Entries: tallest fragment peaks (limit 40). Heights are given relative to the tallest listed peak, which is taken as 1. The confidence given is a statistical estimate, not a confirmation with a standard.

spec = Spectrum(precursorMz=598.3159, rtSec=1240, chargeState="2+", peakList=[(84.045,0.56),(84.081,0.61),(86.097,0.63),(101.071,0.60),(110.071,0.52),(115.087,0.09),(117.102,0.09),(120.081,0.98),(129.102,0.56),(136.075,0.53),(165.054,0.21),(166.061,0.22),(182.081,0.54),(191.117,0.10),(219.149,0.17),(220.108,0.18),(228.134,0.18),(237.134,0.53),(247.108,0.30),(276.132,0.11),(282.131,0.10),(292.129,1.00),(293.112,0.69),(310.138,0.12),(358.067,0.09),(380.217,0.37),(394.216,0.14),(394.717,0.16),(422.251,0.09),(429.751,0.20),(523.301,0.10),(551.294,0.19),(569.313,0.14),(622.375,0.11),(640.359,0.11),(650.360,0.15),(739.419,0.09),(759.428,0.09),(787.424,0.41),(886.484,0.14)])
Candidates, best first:
  VHKGFAFVQY (99%)
Modified residues: none
Error: -1.1 ppm
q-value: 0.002
Assigned peaks:
- imm Q-NH3, 84.045
- imm K-NH3, 84.081
- imm Q, 101.071
- imm H, 110.071
- imm F, 120.081
- imm Y, 136.075
- y1, 182.081
- internal VQ, 228.134
- b2, 237.134
- internal GFA, 276.132
- y2-H2O, 292.129
- y2-NH3, 293.112
- y2, 310.138
- b7++, 394.216
- b4, 422.251
- b5, 569.313
- b6, 640.359
- a7, 759.428
- b7, 787.424
- b8, 886.484

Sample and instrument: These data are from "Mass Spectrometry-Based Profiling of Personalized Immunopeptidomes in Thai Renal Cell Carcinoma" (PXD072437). The sample was sourced from Homo sapiens. Experimental condition: material: kidney tumour tissue; clinical group: renal cell carcinoma; extract: HLA class I immunopeptides (W6/32 immunoprecipitation); fraction: 4. These peptides were analyzed without prior protease digestion. Instrument = Q Exactive HF.